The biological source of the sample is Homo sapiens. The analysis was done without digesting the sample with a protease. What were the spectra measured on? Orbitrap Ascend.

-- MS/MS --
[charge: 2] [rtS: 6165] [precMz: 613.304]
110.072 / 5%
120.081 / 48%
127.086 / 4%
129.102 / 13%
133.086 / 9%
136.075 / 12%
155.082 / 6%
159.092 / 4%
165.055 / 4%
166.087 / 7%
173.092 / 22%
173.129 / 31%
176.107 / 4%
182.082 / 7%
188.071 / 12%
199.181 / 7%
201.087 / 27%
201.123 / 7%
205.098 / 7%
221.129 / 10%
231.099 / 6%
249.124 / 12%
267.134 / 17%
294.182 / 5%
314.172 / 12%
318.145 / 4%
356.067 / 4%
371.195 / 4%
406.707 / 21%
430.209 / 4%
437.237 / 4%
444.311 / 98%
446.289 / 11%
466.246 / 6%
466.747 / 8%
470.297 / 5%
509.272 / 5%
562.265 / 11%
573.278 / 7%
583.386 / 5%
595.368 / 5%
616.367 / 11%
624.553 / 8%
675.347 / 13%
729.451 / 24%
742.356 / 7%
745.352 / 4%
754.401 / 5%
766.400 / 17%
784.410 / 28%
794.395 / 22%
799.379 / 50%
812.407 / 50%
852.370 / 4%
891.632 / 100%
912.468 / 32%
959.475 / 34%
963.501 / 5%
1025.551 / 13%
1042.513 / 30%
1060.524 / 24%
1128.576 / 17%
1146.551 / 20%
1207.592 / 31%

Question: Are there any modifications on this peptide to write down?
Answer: No modifications to list.

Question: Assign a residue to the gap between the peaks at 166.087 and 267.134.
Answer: The match is threonine (T): gap 101.047, residue mass 101.048.

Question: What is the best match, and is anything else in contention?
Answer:
  EEFRIHFTF (99%)

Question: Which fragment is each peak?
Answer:
* 812.407 = b6
* 120.081 = imm(F)
* 959.475 = b7
* 1042.513 = b8-H2O
* 784.410 = a6
* 1060.524 = b8
* 794.395 = b6-H2O
* 406.707 = b6++
* 267.134 = y2
* 675.347 = b5
* 249.124 = y2-H2O
* 562.265 = b4
* 166.087 = y1
* 231.099 = a2
* 110.072 = imm(H)

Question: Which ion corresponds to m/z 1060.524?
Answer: m/z 1060.524 is identified as b8, representing the first 8 residues (EEFRIHFT), charge 1+.

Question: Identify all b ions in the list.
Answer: b4, b5, b6, b7 and b8.

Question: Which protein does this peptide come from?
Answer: Integrin alpha-M (ITGAM, P11215), residues 194 to 202.